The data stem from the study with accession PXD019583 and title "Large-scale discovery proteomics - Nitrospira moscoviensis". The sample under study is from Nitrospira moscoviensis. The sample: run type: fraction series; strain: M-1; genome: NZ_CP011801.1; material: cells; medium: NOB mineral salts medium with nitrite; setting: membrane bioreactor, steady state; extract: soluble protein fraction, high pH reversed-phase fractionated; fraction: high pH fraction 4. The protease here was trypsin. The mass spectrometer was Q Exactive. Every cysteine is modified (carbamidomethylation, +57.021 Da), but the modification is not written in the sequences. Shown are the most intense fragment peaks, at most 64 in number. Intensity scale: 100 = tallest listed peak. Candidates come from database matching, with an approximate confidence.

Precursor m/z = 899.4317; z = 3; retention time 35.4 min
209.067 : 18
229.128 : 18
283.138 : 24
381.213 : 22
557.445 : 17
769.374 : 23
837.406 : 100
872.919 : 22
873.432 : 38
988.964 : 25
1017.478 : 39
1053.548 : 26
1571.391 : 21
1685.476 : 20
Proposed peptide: [-17.0265]-QVLGPGQGTMAPAGEEHGVKNHTNQR
Confidence in the match: 90%
Competing matches: n/a
Modifications: cyclisation to pyroglutamate on the N-terminus
Chemical formula: C112H178N38O38S
Calculated monoisotopic mass: 2695.2885 Da
Precursor mass error: -5.6 ppm
Explained intensity: 68%
Bond coverage: 7 of 25
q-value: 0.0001
Protein match: Cupin type-2 domain-containing protein (NITMOv2_3236, A0A0K2GFA1)
Taxon: Nitrospira moscoviensis
Precursor neutral mass: 2695.273 Da
Annotated peaks:
769.374 → y(6)
1053.548 → y(9)
837.406 → y(15) 2+
872.919 → y(16) 2+
988.964 → y(18) 2+
1017.478 → y(19) 2+
381.213 → b(4)
283.138 → internal PGQ